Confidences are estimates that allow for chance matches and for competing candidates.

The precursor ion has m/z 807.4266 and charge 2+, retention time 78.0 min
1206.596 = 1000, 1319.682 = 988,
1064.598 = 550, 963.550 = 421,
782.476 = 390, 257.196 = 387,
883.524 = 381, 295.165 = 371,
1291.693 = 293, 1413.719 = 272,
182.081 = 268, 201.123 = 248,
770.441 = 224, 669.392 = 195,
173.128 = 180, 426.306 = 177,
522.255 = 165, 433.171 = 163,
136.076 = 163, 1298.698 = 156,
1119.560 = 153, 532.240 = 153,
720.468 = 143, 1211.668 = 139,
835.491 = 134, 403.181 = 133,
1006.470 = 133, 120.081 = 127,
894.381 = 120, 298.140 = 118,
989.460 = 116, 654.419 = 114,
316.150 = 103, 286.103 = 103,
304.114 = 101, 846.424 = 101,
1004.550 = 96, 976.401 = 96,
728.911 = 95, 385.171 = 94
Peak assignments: 120.081 = Imm-F, 136.076 = Imm-Y, 173.128 = a(2)+, 182.081 = y(1)+, 201.123 = b(2)+, 286.103 = int TDS-H2O, 295.165 = y(2)+, 298.140 = b(3)-H2O+, 304.114 = int TDS, 316.150 = b(3)+, 385.171 = b(4)-H2O+, 403.181 = b(4)+, 426.306 = int LKAL, 532.240 = b(5)-H2O+, 720.468 = y(6)+, 835.491 = y(7)+, 894.381 = b(9)+, 963.550 = y(9)+, 989.460 = b(10)-H2O+, 1064.598 = y(10)+, 1206.596 = b(12)+, 1211.668 = y(11)+, 1291.693 = a(13)+, 1298.698 = y(12)+, 1319.682 = b(13)+, 1413.719 = y(13)+
First choice: VTDSFTGADLKALLY
How sure: 99%
Elemental formula: C74H116N16O24 | Theoretical neutral mass: 1612.8348 Da | Mass error: +2.4 ppm | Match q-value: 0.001 | Species: Homo sapiens | Order taken from the database: V1-T2, G7-A8, L10-A12

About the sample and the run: The sample under study is from Homo sapiens. Sample conditions: strain: C8166; material: T cell line cells; treatment: uninfected; extract: HLA class I-bound peptides (W6/32 immunoprecipitation). Digestion enzyme: none used. The data come from Orbitrap Fusion Lumos.